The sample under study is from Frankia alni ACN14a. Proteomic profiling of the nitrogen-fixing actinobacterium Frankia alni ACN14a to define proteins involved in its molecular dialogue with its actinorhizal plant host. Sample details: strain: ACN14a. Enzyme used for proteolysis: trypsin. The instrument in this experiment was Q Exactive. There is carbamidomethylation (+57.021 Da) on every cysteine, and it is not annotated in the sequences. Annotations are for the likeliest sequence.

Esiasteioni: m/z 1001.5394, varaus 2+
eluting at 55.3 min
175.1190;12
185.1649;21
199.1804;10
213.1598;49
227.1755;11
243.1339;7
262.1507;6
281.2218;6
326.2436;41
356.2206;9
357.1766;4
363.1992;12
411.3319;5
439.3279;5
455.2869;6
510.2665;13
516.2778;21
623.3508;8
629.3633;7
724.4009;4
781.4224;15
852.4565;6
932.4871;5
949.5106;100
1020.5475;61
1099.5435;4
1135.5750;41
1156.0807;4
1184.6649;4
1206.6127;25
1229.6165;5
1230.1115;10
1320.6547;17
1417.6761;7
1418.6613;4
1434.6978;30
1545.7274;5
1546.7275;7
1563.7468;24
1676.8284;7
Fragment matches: 175.1190: y1 +R, 262.1507: y2 +S, 363.1992: y3 +T, 510.2665: y4 +F, 623.3508: y5 +L, 724.4009: y6 +T, 781.4224: y7 +G, 852.4565: y8 +A, 949.5106: y9 +P, 1020.5475: y10 +A, 1135.5750: y11 +D, 1206.6127: y12 +A, 1320.6547: y13 +N, 1434.6978: y14 +N, 1563.7468: y15 +E, 1676.8284: y16 +L, 213.1598: b2 +LV, 326.2436: b3 +L, 439.3279: b4 +L, 932.4871: y9-NH3, 1417.6761: y14-NH3, 1545.7274: y15-H2O, 1546.7275: y15-NH3, 185.1649: a2, 411.3319: a4, 199.1804: int(LL-CO), 227.1755: int(LL), 243.1339: int(LE), 356.2206: int(LLE), 357.1766: int(LEN), 455.2869: int(VLLE)
Top hit: LVLLENNADAPAGTLFTSR
Confidence: fairly high, 90%
Also possible: n/a
Modified residues: none; Monoisotopic mass: 2001.0531 Da; Precursor mass error: +5.6 ppm; Intensity explained: 90%; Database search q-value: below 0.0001; From protein: Glutathionylspermidine synthase pre-ATP-grasp-like domain-containing protein (FRAAL4660, Q0RGT4); Location: 113-131; Taxon: Frankia alni; Neutral mass: 2001.064 Da; Order not fixed by the main ion series: L1-V2